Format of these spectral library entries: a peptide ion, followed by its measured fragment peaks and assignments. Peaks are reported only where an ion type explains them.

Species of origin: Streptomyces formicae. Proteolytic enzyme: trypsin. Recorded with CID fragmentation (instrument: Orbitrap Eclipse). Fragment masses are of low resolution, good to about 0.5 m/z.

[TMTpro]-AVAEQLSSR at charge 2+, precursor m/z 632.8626
332.16 92 y3-NH3
348.24 127 a1
376.29 602 b1
475.33 540 b2
546.41 272 b3
590.34 999 y5
623.99 980 p-H2O++
675.43 920 b4
790.42 524 y7
803.51 407 b5
889.47 796 y8
890.36 84 y8 isotope
916.57 515 b6
1003.51 228 b7
1072.60 104 b8-H2O
1090.56 170 b8
1091.62 81 b8 isotope
How sure: very high, 99%

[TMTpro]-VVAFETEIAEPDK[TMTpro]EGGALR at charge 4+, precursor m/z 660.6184
416.35 63 y4
476.34 74 b6++
540.82 291 b7++
574.36 113 b3
597.51 938 y14+++ or b8++
623.88 999 y9++
632.88 549 b9++
688.40 619 y10++
697.33 163 b10++
721.47 71 b4
723.95 875 y11++
780.48 442 y12++
844.93 114 y13++
850.44 70 b5
895.51 69 y14++
1080.56 111 b7
How sure: very high, 99%